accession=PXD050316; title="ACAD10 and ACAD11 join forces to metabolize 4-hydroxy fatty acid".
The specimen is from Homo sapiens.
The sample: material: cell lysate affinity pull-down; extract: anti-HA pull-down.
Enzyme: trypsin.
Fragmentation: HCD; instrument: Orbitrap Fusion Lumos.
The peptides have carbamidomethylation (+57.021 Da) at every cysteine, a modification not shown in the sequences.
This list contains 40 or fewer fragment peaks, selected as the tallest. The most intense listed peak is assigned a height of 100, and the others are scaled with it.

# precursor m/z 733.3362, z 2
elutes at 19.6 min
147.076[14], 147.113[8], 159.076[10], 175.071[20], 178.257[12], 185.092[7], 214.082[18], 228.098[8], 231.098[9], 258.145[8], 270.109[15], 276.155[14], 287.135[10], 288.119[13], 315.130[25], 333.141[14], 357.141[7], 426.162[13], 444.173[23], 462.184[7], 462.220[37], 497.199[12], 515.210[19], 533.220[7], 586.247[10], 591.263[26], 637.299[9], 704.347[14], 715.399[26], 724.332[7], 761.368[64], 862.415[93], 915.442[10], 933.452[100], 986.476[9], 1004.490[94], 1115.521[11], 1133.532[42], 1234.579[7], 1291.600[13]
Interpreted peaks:
- 147.11: y1+
- 276.16: y2+
- 462.22: y4+
- 591.26: y5+
- 704.35: y6+
- 761.37: y7+
- 862.42: y8+
- 933.45: y9+
- 1004.49: y10+
- 1133.53: y11+
- 1234.58: y12+
- 1291.60: y13+
- 175.07: b2+
- 333.14: b4+
- 462.18: b5+
- 533.22: b6+
- 258.15: y2-H2O+
- 915.44: y9-H2O+
- 986.48: y10-H2O+
- 1115.52: y11-H2O+
- 637.30: y13-H2O++
- 214.08: b3-H2O+
- 315.13: b4-H2O+
- 444.17: b5-H2O+
- 515.21: b6-H2O+
- 586.25: b7-H2O+
- 147.08: a2+
- 724.33: precursor-H2O++
- 159.08: internal GT
- 231.10: internal TE
- 270.11: internal GTE-H2O
- 288.12: internal GTE
Assignment: SSGTEAATGLEGEEK
Conf.: very high
Mods: none | Chemical formula: C58H96N16O28 | Explained intensity: 89% | Cleavages seen: 12 of 14 | From protein: pre-rRNA 2'-O-ribose RNA methyltransferase FTSJ3 (FTSJ3, Q8IY81) | Residues the ladder does not order: G12-E13